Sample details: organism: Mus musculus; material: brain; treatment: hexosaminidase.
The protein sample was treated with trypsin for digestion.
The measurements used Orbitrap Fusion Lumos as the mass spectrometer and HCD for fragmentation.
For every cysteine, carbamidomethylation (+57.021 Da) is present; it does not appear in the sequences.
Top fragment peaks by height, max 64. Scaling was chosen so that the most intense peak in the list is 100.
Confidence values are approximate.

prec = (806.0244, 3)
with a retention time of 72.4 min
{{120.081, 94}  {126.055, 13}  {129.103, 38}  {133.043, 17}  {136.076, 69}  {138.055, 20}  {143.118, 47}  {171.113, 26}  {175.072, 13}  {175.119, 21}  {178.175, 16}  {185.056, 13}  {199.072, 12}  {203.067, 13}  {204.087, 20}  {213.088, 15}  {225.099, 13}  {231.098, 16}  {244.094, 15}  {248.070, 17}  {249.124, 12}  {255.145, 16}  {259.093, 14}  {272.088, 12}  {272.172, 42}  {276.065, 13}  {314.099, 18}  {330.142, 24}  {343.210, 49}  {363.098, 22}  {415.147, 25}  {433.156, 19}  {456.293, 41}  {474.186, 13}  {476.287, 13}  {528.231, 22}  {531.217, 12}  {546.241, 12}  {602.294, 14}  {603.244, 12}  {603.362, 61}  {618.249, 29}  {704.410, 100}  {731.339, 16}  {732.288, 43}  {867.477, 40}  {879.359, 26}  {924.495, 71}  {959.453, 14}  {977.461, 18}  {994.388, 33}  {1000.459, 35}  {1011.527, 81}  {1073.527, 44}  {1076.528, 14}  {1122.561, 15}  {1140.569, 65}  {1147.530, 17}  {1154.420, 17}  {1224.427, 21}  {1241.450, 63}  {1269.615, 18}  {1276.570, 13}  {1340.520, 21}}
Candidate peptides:
#1 GILGYTEDQVVSCDFNSNSHSS - very high
Calculated monoisotopic mass: 2415.0285 Da; Precursor error: +9.5 ppm; Explained intensity: 35%; Backbone bonds with an ion: 11 of 21; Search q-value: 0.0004; Observed mass: 2415.051 Da; Specificity: one end was not made by the enzyme
Peaks accounted for: 120.081 (Imm-F), 136.076 (Imm-Y), 1241.450 (y11), 143.118 (a2), 732.288 (y7), 994.388 (y9), 618.249 (y6), 171.113 (b2), 879.359 (y8), 330.142 (y3), 363.098 (internal-SCD), 1224.427 (y11-NH3), 1340.520 (y12), 977.461 (b9), 133.043 (Imm-C(cam)), 1154.420 (y10), 959.453 (b9-H2O), 1076.528 (b10), 474.186 (internal-TEDQ), 175.072 (y2-H2O), 531.217 (y5)